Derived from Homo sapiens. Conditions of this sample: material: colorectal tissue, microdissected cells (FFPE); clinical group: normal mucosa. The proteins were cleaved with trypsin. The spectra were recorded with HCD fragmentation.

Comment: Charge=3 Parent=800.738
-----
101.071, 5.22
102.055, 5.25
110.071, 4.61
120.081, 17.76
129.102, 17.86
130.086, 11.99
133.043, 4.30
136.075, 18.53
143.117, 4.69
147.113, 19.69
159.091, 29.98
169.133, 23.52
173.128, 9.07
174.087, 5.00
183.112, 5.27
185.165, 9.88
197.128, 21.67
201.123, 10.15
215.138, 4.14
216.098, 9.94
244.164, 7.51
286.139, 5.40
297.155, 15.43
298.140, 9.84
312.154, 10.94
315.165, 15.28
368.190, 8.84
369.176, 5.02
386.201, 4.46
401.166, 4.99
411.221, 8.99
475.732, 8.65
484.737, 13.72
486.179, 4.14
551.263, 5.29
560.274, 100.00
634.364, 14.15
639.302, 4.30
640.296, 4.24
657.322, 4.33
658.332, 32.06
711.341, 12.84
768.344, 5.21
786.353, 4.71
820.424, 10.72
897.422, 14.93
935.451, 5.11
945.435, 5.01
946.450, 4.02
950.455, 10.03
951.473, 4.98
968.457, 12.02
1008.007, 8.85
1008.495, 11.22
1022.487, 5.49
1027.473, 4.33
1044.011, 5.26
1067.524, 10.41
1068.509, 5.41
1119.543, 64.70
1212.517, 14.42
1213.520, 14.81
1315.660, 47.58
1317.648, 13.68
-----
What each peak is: 147.113: y1 +K, 634.364: y5, 820.424: y7 +AD, 935.451: y8 +D, 1022.487: y9 +S, 1119.543: y10 +P, 560.274: y10(2+), 1315.660: y12 +PV, 658.332: y12(2+), 1008.007: y19(2+), 216.098: b2 +QS, 315.165: b3 +V, 386.201: b4 +A, 657.322: b7 +N[+0.9840]GV, 786.353: b8 +E, 129.102: y1-H2O, 130.086: y1-NH3, 551.263: y10-H2O(2+), 297.155: b3-H2O, 298.140: b3-NH3, 368.190: b4-H2O, 369.176: b4-NH3, 639.302: b7-H2O, 640.296: b7-NH3, 768.344: b8-H2O, 968.457: b10-H2O, 1067.524: b11-H2O, 1068.509: b11-NH3, 101.071: a1, 169.133: VP-CO internal, 173.128: IS-CO internal, 183.112: IS-H2O internal, 197.128: VP internal, 201.123: IS internal, 286.139: VAN[+0.9840] internal, 401.166: N[+0.9840]GVE internal, 486.179: PSDAD internal, 102.055: imm. E, 120.081: imm. F
Peptide call: QSVAN[+0.9840]GVEISVPVPSDADSPRFK [very strong, 99%]
Modified residues: deamidation on N5
Elemental formula: C104H166N28O37
Backbone bonds with an ion: 12 of 22
From protein: AP-1 complex subunit mu-2 (AP1M2, Q9Y6Q5)
Neutral mass: 2399.192 Da